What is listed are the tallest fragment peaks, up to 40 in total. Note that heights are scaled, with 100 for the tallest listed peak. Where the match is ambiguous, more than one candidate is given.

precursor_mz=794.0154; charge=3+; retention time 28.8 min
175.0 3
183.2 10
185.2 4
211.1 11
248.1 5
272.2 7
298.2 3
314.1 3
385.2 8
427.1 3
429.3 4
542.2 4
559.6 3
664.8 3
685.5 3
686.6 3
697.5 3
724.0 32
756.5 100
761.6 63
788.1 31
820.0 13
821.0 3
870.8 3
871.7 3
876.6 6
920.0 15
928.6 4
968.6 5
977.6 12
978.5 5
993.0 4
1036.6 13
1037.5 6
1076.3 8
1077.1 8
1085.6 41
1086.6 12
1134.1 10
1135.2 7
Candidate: LPSEDSLSSASTSHS[Phospho]ENSVHTK - 0.40 or LPSEDSLSSASTS[Phospho]HSENSVHTK - 0.15 or LPSEDSLSSAS[Phospho]TSHSENSVHTK - 0.10 or LPSEDSLSSASTSHSENS[Phospho]VHTK - 0.10
The doubt is over which residue is modified.
Neutral mass: 2379.024 Da
Annotated peaks, taking the likeliest candidate:
y(2)	248.1
y(3)	385.2
y(6)	685.5
y(12)++	697.5
y(15)++	820.0
y(16)++	876.6
y(17)++	920.0
y(18)++	977.6
y(20)++	1085.6
y(21)++	1134.1
y(21)+++	756.5
b(2)	211.1
b(3)	298.2
b(4)	427.1
b(5)	542.2
y(17)-H3PO4++	870.8
y(18)-H3PO4++	928.6
y(19)-H3PO4++	993.0
y(20)-H3PO4++	1036.6
a(2)	183.2
precursor-H3PO4+++	761.6
precursor-H2O+++	788.1

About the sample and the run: The origin of the sample is Mus musculus. Experimental condition: strain: Swiss; material: brain synaptic membrane fraction; time: postnatal day 15. The digestion used trypsin. Instrument: Orbitrap Fusion, HCD. Fragment m/z values are accurate only to about 0.5.